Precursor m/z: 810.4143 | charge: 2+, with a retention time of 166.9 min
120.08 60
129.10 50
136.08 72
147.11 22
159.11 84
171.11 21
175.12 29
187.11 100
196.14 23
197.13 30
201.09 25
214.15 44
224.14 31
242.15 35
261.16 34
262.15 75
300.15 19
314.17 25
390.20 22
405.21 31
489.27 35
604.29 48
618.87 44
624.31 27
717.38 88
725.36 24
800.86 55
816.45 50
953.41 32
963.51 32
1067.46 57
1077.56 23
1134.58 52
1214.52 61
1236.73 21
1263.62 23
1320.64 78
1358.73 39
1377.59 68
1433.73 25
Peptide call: SVLGEGNFVLDVENK, probability 99%
Molecular formula: C71H114N18O25
Precursor mass error: -3.8 ppm
Backbone bonds with an ion: 13 of 14
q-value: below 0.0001
Interpreted peaks:
120.08 60 F immonium
129.10 50 y1-H2O
136.08 72 unassigned
147.11 22 y1
159.11 84 a2
171.11 21 internal-LG
175.12 29 unassigned
187.11 100 b2
196.14 23 unassigned
197.13 30 unassigned
201.09 25 unassigned
214.15 44 unassigned
224.14 31 unassigned
242.15 35 unassigned
261.16 34 y2
262.15 75 unassigned
300.15 19 internal-LGE
314.17 25 unassigned
390.20 22 y3
405.21 31 unassigned
489.27 35 y4
604.29 48 y5
618.87 44 unassigned
624.31 27 unassigned
717.38 88 y6
725.36 24 unassigned
800.86 55 unassigned
816.45 50 y7
953.41 32 unassigned
963.51 32 y8
1067.46 57 unassigned
1077.56 23 y9
1134.58 52 y10
1214.52 61 unassigned
1236.73 21 unassigned
1263.62 23 y11
1320.64 78 y12
1358.73 39 unassigned
1377.59 68 unassigned
1433.73 25 y13

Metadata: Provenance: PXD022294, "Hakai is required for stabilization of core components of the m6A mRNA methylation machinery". The sample was sourced from Drosophila melanogaster. The sample: strain: S2R+; material: cells; genotype: control knockdown (lacZ dsRNA). Protease: trypsin. The peptide ions were fragmented by HCD; the mass spectrometer was Q Exactive Plus.